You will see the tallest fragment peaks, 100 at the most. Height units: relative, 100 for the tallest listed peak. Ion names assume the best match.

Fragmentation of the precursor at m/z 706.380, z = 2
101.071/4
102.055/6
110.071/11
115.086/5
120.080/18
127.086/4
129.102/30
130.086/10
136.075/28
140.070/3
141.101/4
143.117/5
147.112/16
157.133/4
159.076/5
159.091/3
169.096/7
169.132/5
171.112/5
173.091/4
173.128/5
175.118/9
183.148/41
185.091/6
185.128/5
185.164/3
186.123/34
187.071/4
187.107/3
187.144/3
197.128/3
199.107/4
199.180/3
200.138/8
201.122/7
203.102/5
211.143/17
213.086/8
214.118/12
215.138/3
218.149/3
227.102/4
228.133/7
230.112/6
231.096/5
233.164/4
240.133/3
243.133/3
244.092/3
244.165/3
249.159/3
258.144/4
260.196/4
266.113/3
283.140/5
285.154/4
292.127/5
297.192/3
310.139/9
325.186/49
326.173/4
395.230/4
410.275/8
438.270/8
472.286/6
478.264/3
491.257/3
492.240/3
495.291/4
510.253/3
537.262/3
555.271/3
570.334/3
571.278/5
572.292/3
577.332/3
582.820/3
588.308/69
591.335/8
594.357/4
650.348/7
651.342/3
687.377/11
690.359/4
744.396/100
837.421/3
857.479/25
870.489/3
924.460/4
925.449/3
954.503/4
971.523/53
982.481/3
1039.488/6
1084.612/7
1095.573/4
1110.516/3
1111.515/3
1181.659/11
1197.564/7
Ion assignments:
175.118 y1
491.257 y5
588.308 y6
687.377 y7
744.396 y8
857.479 y9
971.523 y10
1084.612 y11
1181.659 y12
591.335 y12^2
231.096 b2
555.271 b5
571.278 y6-17
954.503 y10-17
582.820 y12-17^2
213.086 b2-18
310.139 b3-18
537.262 b5-18
650.348 b6-18
102.055 a1
203.102 a2
285.154 internal NIG
325.186 internal PIN
438.270 internal PINI
495.291 internal PINIG
594.357 internal PINIGV
Plausible peptides: {"ETPINIGVPTSGAR": "99%"}
Modified residues: none
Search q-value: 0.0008

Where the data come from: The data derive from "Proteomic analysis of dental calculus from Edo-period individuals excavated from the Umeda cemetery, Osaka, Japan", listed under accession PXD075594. Calculus (<10 mg) decalcified with EDTA (Tryps-IN protocol); EDTA supernatant and washed pellet fractions digested with trypsin and Lys-C, C18 StageTip cleanup; LC-MS/MS on Orbitrap Q Exactive Plus. For digestion, trypsin was used. How were the spectra acquired? On Q Exactive Plus, using HCD.